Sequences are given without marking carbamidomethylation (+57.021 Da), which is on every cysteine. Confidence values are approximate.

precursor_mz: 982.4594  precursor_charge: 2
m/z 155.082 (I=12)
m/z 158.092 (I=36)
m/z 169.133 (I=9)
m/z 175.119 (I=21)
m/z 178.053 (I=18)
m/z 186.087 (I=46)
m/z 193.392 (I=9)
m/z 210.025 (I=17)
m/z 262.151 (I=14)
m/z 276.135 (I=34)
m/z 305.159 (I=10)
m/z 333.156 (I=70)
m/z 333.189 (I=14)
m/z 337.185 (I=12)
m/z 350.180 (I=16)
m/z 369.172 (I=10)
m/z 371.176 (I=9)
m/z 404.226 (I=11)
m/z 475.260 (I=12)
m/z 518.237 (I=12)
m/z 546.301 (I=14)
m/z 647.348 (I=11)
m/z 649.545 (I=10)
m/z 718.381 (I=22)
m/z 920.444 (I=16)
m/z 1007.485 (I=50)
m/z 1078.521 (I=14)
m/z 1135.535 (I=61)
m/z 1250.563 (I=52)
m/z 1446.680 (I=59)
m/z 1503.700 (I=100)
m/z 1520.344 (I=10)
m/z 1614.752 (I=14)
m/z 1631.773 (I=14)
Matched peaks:
- 175.119: y1
- 262.151: y2
- 333.189: y3
- 404.226: y4
- 475.260: y5
- 546.301: y6
- 647.348: y7
- 718.381: y8
- 920.444: y10
- 1007.485: y11
- 1078.521: y12
- 1135.535: y13
- 1250.563: y14
- 1446.680: y16
- 1503.700: y17
- 1631.773: y18
- 186.087: b2
- 333.156: b3
- 518.237: b5
- 1614.752: y18-NH3
- 158.092: a2
- 305.159: a3
- 155.082: int GP
- 276.135: int FQ
Best candidate: NAFQGPVDGASSDATAAAASR 99%
Share of listed intensity explained: 86%; Cleavages seen: 17 of 20; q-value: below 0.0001; Protein's organism: Leishmania tarentolae; Observed mass: 1962.904 Da; Residues whose order the peaks leave open: N1-A2, P6-V7, S12-D13

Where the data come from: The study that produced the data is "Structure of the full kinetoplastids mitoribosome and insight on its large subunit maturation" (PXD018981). The study covers Leishmania tarentolae and Trypanosoma cruzi cruzi. Digest: trypsin. Instrument = Q Exactive; fragmentation = HCD.